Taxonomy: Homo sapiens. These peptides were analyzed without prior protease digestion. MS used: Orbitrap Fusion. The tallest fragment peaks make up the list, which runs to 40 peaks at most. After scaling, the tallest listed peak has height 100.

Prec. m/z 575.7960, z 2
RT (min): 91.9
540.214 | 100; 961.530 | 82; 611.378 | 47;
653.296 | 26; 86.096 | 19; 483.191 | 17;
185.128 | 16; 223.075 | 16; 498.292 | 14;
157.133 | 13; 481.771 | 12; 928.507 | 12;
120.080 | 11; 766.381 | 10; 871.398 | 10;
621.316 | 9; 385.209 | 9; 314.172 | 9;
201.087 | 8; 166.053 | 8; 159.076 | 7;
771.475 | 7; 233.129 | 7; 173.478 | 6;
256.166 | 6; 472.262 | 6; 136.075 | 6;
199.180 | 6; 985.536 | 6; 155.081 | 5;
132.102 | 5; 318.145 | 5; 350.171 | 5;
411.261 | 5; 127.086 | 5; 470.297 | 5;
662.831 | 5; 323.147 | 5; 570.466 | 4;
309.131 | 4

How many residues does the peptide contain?
The peptide has 11 residues.

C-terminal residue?
M = methionine.

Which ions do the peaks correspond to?
y5 = 540.214; b6 = 611.378; y6 = 653.296; Imm-L/I = 86.096; y4 = 483.191; b2 = 185.128; y2 = 223.075; b5 = 498.292; a2 = 157.133; b9 = 928.507; y7 = 766.381; b4 = 385.209; internal LAE = 314.172; internal AE = 201.087; y1 = 166.053; y2-CH4SO = 159.076; b3 = 256.166; Imm-Y = 136.075; b10 = 985.536; internal GP = 155.081; internal GPY = 318.145; internal GP-CO = 127.086; a5 = 470.297

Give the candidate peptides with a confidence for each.
* ALAELLGPYGM[Oxidation] [0.99]

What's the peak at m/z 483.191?
m/z 483.191 = y4; the last 4 residues (PYGM), charge 1+.